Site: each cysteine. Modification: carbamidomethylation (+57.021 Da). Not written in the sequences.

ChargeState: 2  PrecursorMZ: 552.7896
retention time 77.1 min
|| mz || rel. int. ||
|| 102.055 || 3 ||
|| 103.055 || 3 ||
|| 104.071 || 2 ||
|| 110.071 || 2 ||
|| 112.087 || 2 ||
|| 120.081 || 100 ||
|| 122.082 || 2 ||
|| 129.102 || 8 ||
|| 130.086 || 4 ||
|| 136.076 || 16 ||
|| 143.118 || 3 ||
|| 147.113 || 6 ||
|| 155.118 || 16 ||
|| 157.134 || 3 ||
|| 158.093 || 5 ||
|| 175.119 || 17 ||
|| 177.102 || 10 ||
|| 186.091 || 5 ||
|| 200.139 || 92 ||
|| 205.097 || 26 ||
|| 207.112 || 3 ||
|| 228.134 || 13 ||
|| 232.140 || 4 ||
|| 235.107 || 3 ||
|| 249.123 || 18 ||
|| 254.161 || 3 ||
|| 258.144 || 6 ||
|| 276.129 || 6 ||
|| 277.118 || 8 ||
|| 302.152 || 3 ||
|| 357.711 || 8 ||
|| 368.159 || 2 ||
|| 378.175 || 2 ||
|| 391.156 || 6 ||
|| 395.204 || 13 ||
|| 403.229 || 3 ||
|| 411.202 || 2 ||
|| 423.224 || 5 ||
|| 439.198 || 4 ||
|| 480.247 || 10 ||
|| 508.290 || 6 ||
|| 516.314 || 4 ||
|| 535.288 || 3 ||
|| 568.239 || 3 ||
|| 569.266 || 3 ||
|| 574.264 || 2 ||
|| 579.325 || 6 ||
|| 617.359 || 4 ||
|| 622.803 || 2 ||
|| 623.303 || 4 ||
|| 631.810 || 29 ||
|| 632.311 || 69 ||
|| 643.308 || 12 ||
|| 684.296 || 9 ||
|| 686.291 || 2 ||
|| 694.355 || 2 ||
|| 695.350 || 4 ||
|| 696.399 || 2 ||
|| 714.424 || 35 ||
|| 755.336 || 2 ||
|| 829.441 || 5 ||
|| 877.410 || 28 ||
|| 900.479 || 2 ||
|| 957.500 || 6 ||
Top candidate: FGADPTLLDR (very strong, 99%)
Modifications: none
Formula: C49H77N13O16
Calculated mass: 1103.5611 Da
Precursor mass error: +3.2 ppm
Bonds covered: 8 of 9
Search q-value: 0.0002
Order taken from the database: L8-D9
Explained peaks:
- 175.119: y1+
- 403.229: y3+
- 516.314: y4+
- 617.359: y5+
- 357.711: y6++
- 829.441: y7+
- 900.479: y8+
- 957.500: y9+
- 205.097: b2+
- 391.156: b4+
- 158.093: y1-NH3+
- 696.399: y6-H2O+
- 177.102: a2+
- 112.087: Imm-R-NH3
- 120.081: Imm-F

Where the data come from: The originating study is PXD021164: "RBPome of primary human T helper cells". Origin (species): Homo sapiens. UV crosslinking, oligo-dT capture, RNase A elution, acetone precipitation, urea denaturation, reduction/alkylation, Lys-C/trypsin digestion, C18 StageTip; EASY-nLC 1000, 50 cm C18 column, 100-min gradient, Q Exactive HF-X, DDA top 12 HCD, positive mode. Sample conditions: material: CD4+ T helper cells (TH0 culture); treatment: UV crosslinking; extract: oligo-dT RNA interactome capture eluate, RNase treated. The proteins had been digested by trypsin. Dissociation method: HCD.